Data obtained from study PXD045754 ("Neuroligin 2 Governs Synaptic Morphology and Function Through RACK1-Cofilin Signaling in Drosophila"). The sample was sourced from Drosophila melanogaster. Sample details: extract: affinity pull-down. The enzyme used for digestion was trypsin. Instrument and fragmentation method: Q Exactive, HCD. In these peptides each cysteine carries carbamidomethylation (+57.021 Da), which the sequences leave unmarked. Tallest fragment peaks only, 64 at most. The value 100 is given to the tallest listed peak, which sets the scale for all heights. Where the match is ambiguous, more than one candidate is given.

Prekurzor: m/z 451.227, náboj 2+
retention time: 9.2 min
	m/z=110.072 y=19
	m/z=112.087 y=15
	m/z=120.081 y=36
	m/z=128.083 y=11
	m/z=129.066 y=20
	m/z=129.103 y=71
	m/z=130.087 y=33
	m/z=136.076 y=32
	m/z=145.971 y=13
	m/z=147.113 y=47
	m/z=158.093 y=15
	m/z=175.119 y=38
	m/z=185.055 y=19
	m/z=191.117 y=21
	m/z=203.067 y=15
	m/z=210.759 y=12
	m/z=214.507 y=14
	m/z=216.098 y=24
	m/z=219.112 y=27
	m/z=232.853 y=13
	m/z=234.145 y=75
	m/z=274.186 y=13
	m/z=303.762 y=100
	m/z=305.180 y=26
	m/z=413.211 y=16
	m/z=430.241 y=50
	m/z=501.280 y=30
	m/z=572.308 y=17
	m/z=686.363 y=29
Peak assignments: 112.087 is Imm-R-NH3 | 158.093 is y1-NH3+ | 175.119 is y1+ | 216.098 is b2+ | 413.211 is y4-NH3+ | 430.241 is y4+ | 501.280 is y5+ | 572.308 is y6+ | 686.363 is y7+
Putative IDs:
#1 TNNAAPASR [almost certain, 99%]
Modified residues: none | Calculated mass: 900.4413 Da | Matched intensity: 27% | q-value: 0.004 | Measured neutral mass: 900.439 Da